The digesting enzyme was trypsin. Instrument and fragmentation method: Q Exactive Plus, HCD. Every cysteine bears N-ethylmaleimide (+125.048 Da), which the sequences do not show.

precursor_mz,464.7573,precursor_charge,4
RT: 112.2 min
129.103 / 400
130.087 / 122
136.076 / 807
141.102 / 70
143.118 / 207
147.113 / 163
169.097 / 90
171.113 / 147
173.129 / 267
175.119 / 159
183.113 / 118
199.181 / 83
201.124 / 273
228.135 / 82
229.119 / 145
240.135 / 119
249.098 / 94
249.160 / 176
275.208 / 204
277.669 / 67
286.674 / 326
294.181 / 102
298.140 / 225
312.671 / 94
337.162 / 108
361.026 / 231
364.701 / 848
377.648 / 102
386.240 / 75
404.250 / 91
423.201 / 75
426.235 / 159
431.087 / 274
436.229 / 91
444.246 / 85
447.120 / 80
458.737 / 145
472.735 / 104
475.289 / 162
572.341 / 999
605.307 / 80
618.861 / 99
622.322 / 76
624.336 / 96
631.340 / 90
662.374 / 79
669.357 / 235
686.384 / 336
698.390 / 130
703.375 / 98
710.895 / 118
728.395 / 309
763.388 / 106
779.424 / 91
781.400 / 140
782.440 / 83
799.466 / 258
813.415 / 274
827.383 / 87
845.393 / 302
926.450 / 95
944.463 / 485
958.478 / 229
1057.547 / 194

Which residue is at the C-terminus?
It is lysine (K).

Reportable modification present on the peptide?
No, nothing to report.

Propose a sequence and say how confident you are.
VAQHPFTYILNPAEKK, 99%

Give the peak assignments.
129.103: y(1)-H2O+
130.087: y(1)-NH3+
136.076: imm Y
141.102: internal-PA-CO
143.118: a(2)+
147.113: y(1)+
169.097: internal-PA
171.113: b(2)+
228.135: internal-LN
275.208: y(2)+
277.669: y(5)-H2O++
286.674: y(5)++
298.140: internal-PAE
337.162: internal-AQH
386.240: y(3)-H2O+
404.250: y(3)+
426.235: internal-PAEK
436.229: b(4)+
472.735: b(8)++
475.289: y(4)+
572.341: y(5)+
622.322: internal-PFTYI
662.374: y(11)++
669.357: y(6)-NH3+
686.384: y(6)+
710.895: y(12)++
763.388: b(7)-H2O+
779.424: y(13)++
781.400: b(7)+
782.440: y(7)-NH3+
799.466: y(7)+
926.450: b(8)-H2O+
944.463: b(8)+
1057.547: b(9)+

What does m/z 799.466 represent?
Identity of m/z 799.466: y(7)+ - the last 7 residues (LNPAEKK), charge 1+.

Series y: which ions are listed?
y1, y2, y3, y4, y5, y6, y7, y11, y12 and y13.